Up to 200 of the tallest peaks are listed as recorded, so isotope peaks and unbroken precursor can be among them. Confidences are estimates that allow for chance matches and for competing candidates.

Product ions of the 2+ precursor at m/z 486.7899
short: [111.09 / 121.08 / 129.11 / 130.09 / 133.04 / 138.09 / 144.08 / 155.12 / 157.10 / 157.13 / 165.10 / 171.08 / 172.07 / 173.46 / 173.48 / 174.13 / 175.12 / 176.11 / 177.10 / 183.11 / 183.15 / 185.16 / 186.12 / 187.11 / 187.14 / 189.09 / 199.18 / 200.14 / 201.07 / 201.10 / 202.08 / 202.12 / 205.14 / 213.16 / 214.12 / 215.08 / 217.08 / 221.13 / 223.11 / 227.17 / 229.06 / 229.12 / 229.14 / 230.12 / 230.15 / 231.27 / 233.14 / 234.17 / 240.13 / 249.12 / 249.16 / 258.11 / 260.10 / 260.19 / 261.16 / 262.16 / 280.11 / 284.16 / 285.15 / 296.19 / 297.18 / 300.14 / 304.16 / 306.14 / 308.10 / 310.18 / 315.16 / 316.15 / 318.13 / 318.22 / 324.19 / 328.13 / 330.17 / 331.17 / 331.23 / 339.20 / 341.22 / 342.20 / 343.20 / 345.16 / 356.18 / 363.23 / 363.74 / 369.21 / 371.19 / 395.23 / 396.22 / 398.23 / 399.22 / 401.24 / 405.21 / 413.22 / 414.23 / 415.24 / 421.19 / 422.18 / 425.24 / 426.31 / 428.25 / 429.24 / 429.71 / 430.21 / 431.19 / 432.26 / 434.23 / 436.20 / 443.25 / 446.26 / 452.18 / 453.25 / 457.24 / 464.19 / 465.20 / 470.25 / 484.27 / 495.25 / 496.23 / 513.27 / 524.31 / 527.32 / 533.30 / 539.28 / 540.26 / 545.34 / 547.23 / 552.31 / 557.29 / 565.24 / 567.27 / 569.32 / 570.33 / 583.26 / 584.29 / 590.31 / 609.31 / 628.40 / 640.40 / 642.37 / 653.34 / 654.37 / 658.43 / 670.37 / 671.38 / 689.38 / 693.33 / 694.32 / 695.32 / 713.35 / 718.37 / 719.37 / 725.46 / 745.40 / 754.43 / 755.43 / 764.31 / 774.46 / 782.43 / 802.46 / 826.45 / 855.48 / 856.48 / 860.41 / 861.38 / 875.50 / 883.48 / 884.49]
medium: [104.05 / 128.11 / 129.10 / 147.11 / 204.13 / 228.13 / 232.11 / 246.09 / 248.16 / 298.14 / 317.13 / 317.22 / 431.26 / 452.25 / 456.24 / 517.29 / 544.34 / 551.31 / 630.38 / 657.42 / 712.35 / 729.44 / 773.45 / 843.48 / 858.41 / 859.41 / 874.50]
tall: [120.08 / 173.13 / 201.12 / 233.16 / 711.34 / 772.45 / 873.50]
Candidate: VTDLLNLGK
ID confidence: confident
Other candidates: none
Mods: none
Chemical formula: C43H77N11O14
Calculated monoisotopic mass: 971.5651 Da
Mass error: +0.1 ppm
Explained intensity: 39%
Bonds covered: 8 of 8
Stretches of unproven order: none
Annotated peaks: 772.45: y7; 173.13: a2; 873.50: y8; 201.12: b2; 431.26: y4; 544.34: y5; 657.42: y6; 773.45: y7+i; 874.50: y8+i; 317.22: y3; 204.13: y2; 147.11: y1; 129.10: y1-H2O; 456.24: int. DLLN; 298.14: b3-H2O; 330.17: int. TDL; 658.43: y6+i; 316.15: b3; 341.22: int. LLN; 414.23: y4-NH3; 183.11: b2-H2O; 342.20: int. DLL; 545.34: y5+i; 130.09: y1-NH3; 186.12: y2-H2O; 432.26: y4+i; 855.48: y8-H2O; 774.46: y7+2i; 875.50: y8+2i; 443.25: int. TDLL; 755.43: y7-NH3; 174.13: a2+i; 856.48: y8-H2O+i; 826.45: b8; 318.22: y3+i; 457.24: int. DLLN+i; 527.32: y5-NH3; 205.14: y2+i; 202.12: b2+i; 640.40: y6-NH3; 285.15: int. NLG; 331.17: int. TDL+i; 398.23: int. LNLG; 524.31: b5-H2O; 428.25: y8-H2O^2; 187.11: y2-NH3
Probably co-isolated: MNVLADALK [z=2] - 246.09: b2; 260.19: y2; 331.23: y3; 345.16: b3; 446.26: y4; 517.29: y5; 630.38: y6; 729.44: y7; 843.48: y8

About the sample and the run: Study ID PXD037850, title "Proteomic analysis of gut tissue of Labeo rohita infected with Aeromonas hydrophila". The sample derives from Labeo rohita. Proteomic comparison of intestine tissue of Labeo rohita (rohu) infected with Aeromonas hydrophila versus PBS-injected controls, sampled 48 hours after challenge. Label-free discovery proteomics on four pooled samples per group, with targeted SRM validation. Sample conditions: material: intestine tissue; treatment: vehicle (PBS injection); time: 48 hours post infection. For digestion, trypsin was used. The fragmentation method was HCD, and the measurements were made on Orbitrap Fusion.